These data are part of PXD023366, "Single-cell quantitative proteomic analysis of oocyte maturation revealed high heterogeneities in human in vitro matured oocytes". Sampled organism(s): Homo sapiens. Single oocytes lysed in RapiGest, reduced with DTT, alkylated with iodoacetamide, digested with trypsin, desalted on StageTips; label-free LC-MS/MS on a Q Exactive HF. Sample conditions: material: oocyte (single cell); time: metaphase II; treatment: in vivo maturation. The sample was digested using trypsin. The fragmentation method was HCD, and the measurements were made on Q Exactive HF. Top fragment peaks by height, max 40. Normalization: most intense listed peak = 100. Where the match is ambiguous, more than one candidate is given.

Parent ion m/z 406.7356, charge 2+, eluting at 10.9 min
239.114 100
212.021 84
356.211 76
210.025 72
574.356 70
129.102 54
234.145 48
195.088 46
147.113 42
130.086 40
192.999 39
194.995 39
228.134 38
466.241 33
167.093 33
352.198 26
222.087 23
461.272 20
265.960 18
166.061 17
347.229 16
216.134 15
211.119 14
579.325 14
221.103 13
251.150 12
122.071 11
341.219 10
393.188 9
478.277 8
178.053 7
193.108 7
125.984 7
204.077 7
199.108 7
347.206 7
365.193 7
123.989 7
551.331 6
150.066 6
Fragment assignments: [(129.102, "y1-H2O+"), (130.086, "y1-NH3+"), (147.113, "y1+"), (211.119, "a2+"), (216.134, "y2-H2O+"), (221.103, "b2-H2O+"), (228.134, "internal LN"), (234.145, "y2+"), (239.114, "b2+"), (251.150, "internal HL"), (341.219, "internal LNL"), (347.206, "y6-H2O++"), (347.229, "y3+"), (352.198, "b3+"), (356.211, "y6++"), (365.193, "internal HLN"), (461.272, "y4+"), (466.241, "b4+"), (478.277, "internal HLNL"), (551.331, "a5+"), (574.356, "y5+"), (579.325, "b5+")]
Interpretation: THLNLSK (confident)
PTMs: none
Calculated monoisotopic mass: 811.4552 Da
Species: Homo sapiens
Stretches of unproven order: none